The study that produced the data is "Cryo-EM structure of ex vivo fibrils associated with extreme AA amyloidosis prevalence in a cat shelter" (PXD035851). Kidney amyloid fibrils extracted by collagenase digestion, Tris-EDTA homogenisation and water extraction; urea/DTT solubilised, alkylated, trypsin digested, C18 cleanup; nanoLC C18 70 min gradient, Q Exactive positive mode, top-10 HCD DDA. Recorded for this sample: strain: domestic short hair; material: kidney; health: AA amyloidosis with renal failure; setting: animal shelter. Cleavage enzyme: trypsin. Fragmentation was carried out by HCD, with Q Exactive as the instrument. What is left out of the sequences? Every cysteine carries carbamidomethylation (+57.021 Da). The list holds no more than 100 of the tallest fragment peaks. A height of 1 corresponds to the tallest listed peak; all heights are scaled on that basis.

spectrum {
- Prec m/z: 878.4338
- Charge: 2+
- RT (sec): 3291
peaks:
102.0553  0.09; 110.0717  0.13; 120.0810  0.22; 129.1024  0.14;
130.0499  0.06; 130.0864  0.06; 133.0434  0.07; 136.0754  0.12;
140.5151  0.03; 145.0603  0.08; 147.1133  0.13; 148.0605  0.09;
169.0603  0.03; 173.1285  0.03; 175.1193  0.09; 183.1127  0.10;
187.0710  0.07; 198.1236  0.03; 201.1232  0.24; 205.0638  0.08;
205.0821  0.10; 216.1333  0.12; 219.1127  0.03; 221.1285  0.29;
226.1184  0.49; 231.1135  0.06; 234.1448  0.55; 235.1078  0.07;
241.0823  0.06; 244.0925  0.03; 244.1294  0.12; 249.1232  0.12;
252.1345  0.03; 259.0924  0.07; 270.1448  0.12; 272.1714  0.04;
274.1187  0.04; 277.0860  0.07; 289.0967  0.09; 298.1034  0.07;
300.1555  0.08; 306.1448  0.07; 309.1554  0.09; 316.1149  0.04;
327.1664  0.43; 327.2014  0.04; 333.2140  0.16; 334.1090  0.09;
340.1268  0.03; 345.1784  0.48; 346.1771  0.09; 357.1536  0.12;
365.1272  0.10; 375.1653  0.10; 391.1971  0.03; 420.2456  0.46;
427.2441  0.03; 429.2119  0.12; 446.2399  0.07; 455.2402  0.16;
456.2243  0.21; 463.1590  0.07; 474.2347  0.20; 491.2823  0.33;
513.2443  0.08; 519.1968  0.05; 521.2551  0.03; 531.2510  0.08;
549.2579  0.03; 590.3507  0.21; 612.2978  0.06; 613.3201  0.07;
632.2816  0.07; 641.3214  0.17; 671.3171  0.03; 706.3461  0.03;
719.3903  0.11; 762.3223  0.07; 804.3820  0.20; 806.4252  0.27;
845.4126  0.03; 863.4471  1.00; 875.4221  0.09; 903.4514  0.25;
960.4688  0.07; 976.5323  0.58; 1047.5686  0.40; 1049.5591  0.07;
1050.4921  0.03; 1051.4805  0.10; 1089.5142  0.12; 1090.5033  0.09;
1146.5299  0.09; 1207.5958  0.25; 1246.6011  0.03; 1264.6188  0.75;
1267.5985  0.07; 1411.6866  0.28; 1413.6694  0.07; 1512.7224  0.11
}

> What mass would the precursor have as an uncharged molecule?
With 1.00728 as the proton mass, (m/z − 1.00728) × 2 = 1754.853 Da.

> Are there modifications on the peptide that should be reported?
No modifications to list.

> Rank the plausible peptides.
GSVTFGCALGSEVASVSK
Posterior probability: 0.99

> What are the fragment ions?
102.06 imm(E) | 120.08 imm(F) | 129.10 y1-H2O+ | 130.09 y1-NH3+ | 133.04 imm(C(cam)) | 145.06 b2+ | 147.11 y1+ | 173.13 internal VT-CO | 183.11 internal VT-H2O | 201.12 internal VT | 216.13 a3+ | 221.13 internal TF-CO | 226.12 b3-H2O+ | 231.11 internal TF-H2O | 234.14 y2+ | 244.13 b3+ | 249.12 internal TF | 289.10 internal GCA | 300.16 internal EVA | 306.14 internal TFG | 327.17 b4-H2O+ | 333.21 y3+ | 345.18 b4+ | 365.13 internal FGC | 420.25 y4+ | 474.23 b5-H2O+ | 491.28 y5+ | 531.25 b6-H2O+ | 590.35 y6+ | 706.35 y14++ | 719.39 y7+ | 762.32 b8-H2O+ | 806.43 y8+ | 863.45 y9+ | 976.53 y10+ | 1047.57 y11+ | 1207.60 y12+ | 1246.60 y13-H2O+ | 1264.62 y13+ | 1411.69 y14+ | 1512.72 y15+

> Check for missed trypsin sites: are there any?
None present.

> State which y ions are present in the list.
y1, y2, y3, y4, y5, y6, y7, y8, y9, y10, y11, y12, y13, y14 and y15.

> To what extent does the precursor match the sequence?
We calculate m/z 878.4327, so the error is +1.2 ppm.

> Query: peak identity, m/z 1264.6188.
m/z 1264.6188 is labelled y13+, which refers to the last 13 residues (GCALGSEVASVSK), charge 1+.